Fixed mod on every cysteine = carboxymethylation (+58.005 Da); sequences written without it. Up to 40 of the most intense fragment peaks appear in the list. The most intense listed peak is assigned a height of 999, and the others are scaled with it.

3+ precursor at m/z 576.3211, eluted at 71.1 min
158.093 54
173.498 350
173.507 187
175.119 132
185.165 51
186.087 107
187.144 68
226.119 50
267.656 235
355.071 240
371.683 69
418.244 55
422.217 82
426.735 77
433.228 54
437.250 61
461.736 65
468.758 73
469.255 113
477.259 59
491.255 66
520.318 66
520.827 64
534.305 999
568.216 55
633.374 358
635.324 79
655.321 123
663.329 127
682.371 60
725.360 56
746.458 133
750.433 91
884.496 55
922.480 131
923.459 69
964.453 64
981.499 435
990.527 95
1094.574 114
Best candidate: NANKPVLDEIVPVYR [very high, 99%]
Modified residues: none; Formula: C78H127N21O23; Neutral mass: 1725.941 Da; Residues the ladder does not order: N1-A2, N3-L7, V13-Y14
Peaks accounted for:
158.093: a2
175.119: y1
186.087: b2
267.656: y4 2+
426.735: b8 2+
437.250: y3
491.255: b9 2+
534.305: y4
633.374: y5
746.458: y6
981.499: b9
990.527: y8
1094.574: b10
Looks chimeric with: GQHVPGSPFQFTVGPLGEGGAHK (4+, m/z 576.79): b4 422.217, y5 469.255, y7 655.321, y10 922.480

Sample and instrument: Sample: Sus scrofa. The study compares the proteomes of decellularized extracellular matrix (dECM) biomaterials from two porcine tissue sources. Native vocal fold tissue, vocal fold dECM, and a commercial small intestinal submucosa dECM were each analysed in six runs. Conditions of this sample: material: vocal fold; treatment: decellularized. The protease here was trypsin. The peptides were measured on Orbitrap Fusion.